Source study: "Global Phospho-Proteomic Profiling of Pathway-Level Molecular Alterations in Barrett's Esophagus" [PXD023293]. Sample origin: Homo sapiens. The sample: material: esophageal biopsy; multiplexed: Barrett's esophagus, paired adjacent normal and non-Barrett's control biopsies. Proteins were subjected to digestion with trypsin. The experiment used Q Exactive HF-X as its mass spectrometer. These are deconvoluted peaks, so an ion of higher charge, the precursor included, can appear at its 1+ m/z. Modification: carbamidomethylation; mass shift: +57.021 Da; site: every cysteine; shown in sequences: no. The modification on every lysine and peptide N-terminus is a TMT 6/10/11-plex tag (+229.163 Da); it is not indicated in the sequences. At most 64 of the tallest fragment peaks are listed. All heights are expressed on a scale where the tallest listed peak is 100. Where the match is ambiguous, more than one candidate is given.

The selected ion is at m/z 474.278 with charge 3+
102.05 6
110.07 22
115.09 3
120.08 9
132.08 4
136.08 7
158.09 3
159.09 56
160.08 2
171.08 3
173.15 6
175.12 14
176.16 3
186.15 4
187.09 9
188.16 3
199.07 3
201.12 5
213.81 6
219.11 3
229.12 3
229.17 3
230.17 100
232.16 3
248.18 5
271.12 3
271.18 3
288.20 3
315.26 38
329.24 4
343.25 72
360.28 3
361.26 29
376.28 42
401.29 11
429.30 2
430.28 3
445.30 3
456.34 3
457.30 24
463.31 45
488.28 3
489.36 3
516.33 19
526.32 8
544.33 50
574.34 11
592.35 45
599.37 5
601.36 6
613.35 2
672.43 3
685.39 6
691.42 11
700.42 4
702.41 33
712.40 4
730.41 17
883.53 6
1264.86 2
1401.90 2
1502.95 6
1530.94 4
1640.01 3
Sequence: INSWVESK
Confidence: firm, 99%
Formula: C59[13C]8H107N13[15N]2O18 | Theoretical neutral mass: 1419.8128 Da | Share of listed intensity explained: 72% | Bond coverage: 7 of 7 | Protein: Serpin B13 (SERPINB13, Q9UIV8) | Residues: 148-155 | Protein's organism: Homo sapiens | Observed mass: 1419.812 Da | Stretches of unproven order: none
What each peak is: tag ion at 230.17, b1 at 343.25, imm W at 159.09, b3 at 544.33, y3 at 592.35, y2 at 463.31, y1 at 376.28, a1 at 315.26, a4 at 702.41, b2 at 457.30, a3 at 516.33, b4 at 730.41, y4 at 691.42, y3-H2O at 574.34, b3-H2O at 526.32, imm E at 102.05, int(VE-CO) at 201.12, b4-H2O at 712.40, y2 2+ at 232.16, y2-H2O at 445.30, int(VE) at 229.12, a2 at 429.30